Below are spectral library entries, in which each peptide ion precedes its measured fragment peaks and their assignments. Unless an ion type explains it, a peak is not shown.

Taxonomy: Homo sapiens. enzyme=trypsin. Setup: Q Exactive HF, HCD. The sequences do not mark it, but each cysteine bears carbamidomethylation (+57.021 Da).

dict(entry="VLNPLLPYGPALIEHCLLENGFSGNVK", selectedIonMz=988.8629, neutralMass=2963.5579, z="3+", ms2=[(211.144, 230, "int(PL)"), (212.103, 84, "int(NP)"), (213.160, 156, "b2"), (228.135, 58, "int(LN)"), (324.229, 121, "int(PLL)"), (325.188, 178, "int(LNP)"), (327.203, 134, "b3"), (417.247, 44, "y4"), (424.250, 60, "b4"), (438.271, 107, "int(LNPL)"), (486.237, 44, "int(PYGPA)"), (504.280, 67, "y5"), (509.348, 63, "a5"), (520.313, 65, "b5-NH3"), (537.338, 116, "b5"), (599.320, 105, "int(PYGPAL)"), (633.398, 85, "b6-NH3"), (650.427, 83, "b6"), (708.366, 79, "y7"), (822.408, 92, "y8"), (951.455, 76, "y9"), (999.507, 81, "y18^2+"), (1028.018, 170, "y19^2+"), (1064.545, 62, "y10"), (1109.553, 46, "y20^2+"), (1110.055, 80, "y20^2+ isotope"), (1149.105, 46, "b21-NH3^2+"), (1149.577, 140, "y21-NH3^2+"), (1158.088, 1000, "y21^2+"), (1177.612, 59, "y11"), (1214.627, 134, "y22^2+"), (1215.123, 225, "y22^2+ isotope"), (1319.693, 100, "y24^2+"), (1320.189, 198, "y24^2+ isotope"), (1337.653, 89, "y12"), (1474.709, 109, "y13"), (1603.751, 132, "y14"), (1716.847, 92, "y15"), (2315.150, 46, "y21")])
Confidence: 99%